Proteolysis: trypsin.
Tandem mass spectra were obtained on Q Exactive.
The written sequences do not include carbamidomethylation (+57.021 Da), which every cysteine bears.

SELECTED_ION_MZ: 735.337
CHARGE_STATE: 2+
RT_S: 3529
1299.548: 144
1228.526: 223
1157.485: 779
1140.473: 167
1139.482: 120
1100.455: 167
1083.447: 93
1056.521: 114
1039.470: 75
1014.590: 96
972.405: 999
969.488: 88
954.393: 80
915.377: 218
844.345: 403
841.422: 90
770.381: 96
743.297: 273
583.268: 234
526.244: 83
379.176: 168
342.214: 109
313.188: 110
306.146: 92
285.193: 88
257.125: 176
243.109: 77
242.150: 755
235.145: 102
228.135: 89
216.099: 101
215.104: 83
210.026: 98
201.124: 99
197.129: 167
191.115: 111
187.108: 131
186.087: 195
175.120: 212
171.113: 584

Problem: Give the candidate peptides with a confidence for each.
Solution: GIAAGQGATCGFGM(+15.99)R
P(correct): 0.99

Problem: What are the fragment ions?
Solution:
| m/z | ion |
|---|---|
| 175.120 | y1 |
| 379.176 | y3 |
| 526.244 | y4 |
| 583.268 | y5 |
| 743.297 | y6 |
| 844.345 | y7 |
| 915.377 | y8 |
| 972.405 | y9 |
| 1100.455 | y10 |
| 1157.485 | y11 |
| 1228.526 | y12 |
| 1299.548 | y13 |
| 171.113 | b2 |
| 242.150 | b3 |
| 313.188 | b4 |
| 954.393 | y9-H2O |
| 1083.447 | y10-NH3 |
| 1139.482 | y11-H2O |
| 285.193 | a4 |
| 186.087 | internal GQ |
| 243.109 | internal GQG |
| 257.125 | internal AGQ |

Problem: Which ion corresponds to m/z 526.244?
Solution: m/z 526.244 is due to y4, that is, the last 4 residues (FGMR), charge 1+.

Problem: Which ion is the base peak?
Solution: At m/z 972.405 the ion is y9, which denotes the last 9 residues (GATCGFGMR), charge 1+.

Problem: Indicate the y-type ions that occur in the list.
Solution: y1, y3, y4, y5, y6, y7, y8, y9, y10, y11, y12 and y13.